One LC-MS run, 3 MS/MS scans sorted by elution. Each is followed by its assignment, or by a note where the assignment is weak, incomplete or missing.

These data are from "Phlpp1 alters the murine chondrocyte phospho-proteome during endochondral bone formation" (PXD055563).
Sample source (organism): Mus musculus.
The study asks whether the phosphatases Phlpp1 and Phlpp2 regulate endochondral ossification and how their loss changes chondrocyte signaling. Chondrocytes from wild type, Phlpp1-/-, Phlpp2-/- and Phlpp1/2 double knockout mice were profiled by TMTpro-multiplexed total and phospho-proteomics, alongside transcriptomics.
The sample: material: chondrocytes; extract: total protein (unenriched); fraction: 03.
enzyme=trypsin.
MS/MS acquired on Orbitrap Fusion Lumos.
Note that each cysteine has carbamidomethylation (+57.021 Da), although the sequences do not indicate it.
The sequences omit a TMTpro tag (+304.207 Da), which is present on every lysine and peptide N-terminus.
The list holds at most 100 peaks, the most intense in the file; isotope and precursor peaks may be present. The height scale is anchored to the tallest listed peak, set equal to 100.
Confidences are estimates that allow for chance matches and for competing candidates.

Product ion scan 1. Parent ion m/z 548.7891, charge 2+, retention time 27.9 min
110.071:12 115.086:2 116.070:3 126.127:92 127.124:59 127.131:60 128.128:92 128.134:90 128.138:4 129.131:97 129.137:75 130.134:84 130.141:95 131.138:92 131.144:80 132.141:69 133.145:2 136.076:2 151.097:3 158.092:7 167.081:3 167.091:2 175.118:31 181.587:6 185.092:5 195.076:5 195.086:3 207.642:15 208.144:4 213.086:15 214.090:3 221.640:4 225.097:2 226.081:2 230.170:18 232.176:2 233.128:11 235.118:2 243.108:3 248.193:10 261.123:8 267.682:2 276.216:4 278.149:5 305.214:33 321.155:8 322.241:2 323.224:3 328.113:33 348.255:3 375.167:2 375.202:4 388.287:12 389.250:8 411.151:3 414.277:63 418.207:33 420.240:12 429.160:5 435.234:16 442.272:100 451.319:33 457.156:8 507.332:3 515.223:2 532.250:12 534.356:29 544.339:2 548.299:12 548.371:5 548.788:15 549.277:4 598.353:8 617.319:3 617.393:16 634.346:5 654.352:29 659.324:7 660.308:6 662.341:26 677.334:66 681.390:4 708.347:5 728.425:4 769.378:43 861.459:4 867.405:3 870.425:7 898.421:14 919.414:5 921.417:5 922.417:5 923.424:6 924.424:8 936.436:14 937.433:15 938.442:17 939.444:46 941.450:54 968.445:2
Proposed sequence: none found

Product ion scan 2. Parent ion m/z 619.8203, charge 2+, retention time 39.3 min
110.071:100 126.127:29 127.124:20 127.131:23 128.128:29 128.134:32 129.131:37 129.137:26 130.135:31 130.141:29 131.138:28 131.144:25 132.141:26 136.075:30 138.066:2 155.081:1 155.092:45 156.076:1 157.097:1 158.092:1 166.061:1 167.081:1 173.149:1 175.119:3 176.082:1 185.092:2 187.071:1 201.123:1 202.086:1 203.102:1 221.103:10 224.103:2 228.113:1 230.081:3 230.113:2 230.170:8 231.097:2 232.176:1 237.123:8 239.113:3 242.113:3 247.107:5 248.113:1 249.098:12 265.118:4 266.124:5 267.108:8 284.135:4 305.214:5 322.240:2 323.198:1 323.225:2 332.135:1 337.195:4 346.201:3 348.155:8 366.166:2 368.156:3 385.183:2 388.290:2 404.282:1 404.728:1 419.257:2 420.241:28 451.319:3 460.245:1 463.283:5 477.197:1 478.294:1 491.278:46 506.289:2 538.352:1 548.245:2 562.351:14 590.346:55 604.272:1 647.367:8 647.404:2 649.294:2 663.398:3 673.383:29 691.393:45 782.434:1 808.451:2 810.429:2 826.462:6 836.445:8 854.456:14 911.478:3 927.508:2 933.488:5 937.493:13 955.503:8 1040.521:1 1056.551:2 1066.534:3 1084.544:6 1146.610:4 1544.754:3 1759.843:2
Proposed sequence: unassigned

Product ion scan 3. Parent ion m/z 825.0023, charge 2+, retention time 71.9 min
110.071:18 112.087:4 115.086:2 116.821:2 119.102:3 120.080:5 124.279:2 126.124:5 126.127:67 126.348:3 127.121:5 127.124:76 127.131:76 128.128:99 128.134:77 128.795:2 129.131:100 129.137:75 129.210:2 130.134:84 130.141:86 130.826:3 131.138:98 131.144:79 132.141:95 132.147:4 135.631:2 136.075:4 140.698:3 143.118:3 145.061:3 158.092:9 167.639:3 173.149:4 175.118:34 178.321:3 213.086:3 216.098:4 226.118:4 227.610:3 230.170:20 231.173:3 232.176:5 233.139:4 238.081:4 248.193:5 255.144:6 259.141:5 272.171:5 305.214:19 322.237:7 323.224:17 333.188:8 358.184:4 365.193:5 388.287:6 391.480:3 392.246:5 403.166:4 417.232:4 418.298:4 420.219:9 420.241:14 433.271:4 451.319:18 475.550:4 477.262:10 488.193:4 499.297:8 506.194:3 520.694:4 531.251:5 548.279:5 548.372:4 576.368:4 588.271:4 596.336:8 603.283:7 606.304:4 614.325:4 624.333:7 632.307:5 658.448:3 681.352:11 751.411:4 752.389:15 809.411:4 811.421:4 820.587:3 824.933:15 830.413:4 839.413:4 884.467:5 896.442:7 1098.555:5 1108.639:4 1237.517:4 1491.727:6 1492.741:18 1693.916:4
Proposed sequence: no confident match